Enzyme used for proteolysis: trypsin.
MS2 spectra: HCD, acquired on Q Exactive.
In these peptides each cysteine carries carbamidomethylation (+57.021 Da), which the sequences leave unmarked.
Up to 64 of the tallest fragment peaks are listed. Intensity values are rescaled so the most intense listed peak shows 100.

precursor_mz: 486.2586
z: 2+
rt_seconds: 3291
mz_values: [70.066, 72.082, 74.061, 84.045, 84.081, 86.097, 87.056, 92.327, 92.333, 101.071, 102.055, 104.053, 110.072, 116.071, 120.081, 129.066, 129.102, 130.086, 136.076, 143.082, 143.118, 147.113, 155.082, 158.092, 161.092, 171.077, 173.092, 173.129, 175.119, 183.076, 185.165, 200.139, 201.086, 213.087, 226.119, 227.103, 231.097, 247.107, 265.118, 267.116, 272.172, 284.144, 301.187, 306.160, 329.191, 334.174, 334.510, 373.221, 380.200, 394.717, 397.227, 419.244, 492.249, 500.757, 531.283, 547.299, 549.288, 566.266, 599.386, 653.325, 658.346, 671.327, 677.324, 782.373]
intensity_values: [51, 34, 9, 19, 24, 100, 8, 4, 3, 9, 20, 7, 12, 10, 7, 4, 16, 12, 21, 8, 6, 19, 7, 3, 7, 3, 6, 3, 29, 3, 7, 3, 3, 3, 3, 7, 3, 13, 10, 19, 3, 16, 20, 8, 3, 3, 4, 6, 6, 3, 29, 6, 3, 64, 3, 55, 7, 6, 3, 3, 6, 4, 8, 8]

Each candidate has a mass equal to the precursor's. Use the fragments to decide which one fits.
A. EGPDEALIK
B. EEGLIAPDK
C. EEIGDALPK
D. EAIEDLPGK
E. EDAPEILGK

The answer is D, EAIEDLPGK. Matching the b and y ions to the spectrum gives 1 for A, 1 for B, 1 for C, 5 for D and 1 for E.

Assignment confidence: 85%
Fragment assignments: 70.066 = P immonium; 84.045 = E-H2O immonium; 84.081 = K-NH3 immonium; 86.097 = L/I immonium; 102.055 = a1+; 129.102 = y1-H2O+; 130.086 = y1-NH3+; 147.113 = y1+; 173.092 = a2+; 183.076 = b2-H2O+; 201.086 = b2+; 301.187 = y3+; 653.325 = b6-H2O+; 658.346 = y6+; 671.327 = b6+